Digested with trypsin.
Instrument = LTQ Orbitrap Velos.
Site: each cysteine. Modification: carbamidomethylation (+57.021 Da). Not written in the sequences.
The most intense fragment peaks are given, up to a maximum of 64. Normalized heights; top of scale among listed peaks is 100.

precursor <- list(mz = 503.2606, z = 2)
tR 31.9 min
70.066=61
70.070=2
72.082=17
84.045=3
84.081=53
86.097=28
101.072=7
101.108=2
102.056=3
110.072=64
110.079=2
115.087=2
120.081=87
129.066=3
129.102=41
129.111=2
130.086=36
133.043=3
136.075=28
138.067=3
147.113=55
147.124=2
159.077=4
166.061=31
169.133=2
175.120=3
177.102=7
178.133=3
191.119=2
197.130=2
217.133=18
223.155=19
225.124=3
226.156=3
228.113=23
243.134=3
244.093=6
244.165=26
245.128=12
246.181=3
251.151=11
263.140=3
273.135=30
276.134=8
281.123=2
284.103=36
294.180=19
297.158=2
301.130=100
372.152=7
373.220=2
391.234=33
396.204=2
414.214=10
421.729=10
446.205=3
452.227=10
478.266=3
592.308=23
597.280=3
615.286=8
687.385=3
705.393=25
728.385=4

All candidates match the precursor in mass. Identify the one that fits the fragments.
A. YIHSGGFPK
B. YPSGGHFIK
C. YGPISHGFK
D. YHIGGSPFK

D = YHIGGSPFK. b and y ions that find a matching peak: 7 for A, 2 for B, 3 for C and 10 for D.

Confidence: secure
Peak identities: P immonium (70.066), K-NH3 immonium (84.081), L/I immonium (86.097), K immonium (101.108), H immonium (110.072), F immonium (120.081), y1-H2O (129.102), y1-NH3 (130.086), Y immonium (136.075), y1 (147.113), int(PF-CO) (217.133), int(HI-CO) (223.155), int(PF) (245.128), int(HI) (251.151), a2 (273.135), y2 (294.180), b2 (301.130), y3-H2O (373.220), y3 (391.234), b3-H2O (396.204), b3 (414.214), y8 2+ (421.729), y4 (478.266), y6 (592.308), b6-H2O (597.280), b6 (615.286), y7-H2O (687.385), y7 (705.393)